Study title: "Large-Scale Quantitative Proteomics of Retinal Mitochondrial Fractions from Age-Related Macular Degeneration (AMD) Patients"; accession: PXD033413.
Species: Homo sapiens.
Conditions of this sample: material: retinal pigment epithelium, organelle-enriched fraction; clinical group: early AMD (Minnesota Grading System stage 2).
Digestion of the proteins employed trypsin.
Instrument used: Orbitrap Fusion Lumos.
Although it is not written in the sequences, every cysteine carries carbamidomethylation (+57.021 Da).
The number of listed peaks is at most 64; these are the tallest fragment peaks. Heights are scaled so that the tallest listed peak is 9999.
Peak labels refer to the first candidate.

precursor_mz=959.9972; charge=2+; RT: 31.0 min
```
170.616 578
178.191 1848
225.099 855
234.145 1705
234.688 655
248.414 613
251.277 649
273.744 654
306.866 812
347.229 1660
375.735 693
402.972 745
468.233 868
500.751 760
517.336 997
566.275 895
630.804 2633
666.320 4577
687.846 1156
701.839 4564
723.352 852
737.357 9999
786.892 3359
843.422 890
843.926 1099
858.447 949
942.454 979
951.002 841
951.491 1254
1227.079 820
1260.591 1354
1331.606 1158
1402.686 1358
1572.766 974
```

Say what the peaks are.
225.099 is b2+, 234.145 is y2+, 347.229 is y3+, 468.233 is b4+, 517.336 is y5+, 566.275 is b10++, 630.804 is b11++, 666.320 is b12++, 701.839 is b13++, 737.357 is b14++, 786.892 is b15++, 843.422 is b16++, 843.926 is b16++ iso1, 858.447 is b8+, 951.002 is precursor-H2O++, 951.491 is precursor-NH3++, 1260.591 is b11+, 1402.686 is b13+, 1572.766 is b15+

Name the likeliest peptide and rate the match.
SHSRPVGHCLEAAAVLSK
Assignment confidence: very high, 99%

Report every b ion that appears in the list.
b2, b4, b8, b10, b11, b12, b13, b14, b15 and b16.

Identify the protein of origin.
Pyruvate dehydrogenase E1 component subunit beta, mitochondrial (PDHB, P11177), residues 241 to 258.

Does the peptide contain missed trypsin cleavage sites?
No.